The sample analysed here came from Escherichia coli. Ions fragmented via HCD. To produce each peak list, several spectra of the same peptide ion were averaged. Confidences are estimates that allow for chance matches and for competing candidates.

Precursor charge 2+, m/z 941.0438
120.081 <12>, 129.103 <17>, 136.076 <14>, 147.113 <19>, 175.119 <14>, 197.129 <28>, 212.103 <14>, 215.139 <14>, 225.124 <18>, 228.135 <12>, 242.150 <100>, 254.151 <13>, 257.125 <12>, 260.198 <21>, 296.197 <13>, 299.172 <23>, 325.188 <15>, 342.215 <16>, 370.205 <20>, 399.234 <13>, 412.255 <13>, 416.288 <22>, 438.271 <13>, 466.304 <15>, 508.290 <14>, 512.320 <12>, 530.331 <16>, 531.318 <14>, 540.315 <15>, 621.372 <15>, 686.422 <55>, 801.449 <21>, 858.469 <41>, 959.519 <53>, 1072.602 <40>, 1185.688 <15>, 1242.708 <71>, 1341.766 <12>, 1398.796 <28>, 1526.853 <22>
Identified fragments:
  147.113 y1 +K
  260.198 y2 +L
  416.288 y4 +GV
  530.331 y5 +N
  686.422 y7 +GV
  801.449 y8 +N[+0.9840]
  858.469 y9 +G
  959.519 y10 +T
  1072.602 y11 +L
  1185.688 y12 +L
  1242.708 y13 +G
  1341.766 y14 +V
  1398.796 y15 +G
  1526.853 y17 +GA
  242.150 b3 +GAL
  412.255 b5 +LG
  540.315 b7 +AG
  129.103 y1-H2O
  621.372 b8-H2O
  512.320 a7
  197.129 LT-H2O internal
  215.139 LT internal
  228.135 AGV internal
  299.172 LGAG internal
  370.205 VNGV internal
Top candidate: GALLGAGVGLLTGN[+0.9840]GVNGVLK (highly likely)
PTMs: deamidation on N14
Elemental formula: C83H145N23O26
Calculated monoisotopic mass: 1880.0731 Da
Bond coverage: 16 of 20
Species: Escherichia coli
Residues the ladder does not order: G1-L3, G15-V16, G18-V19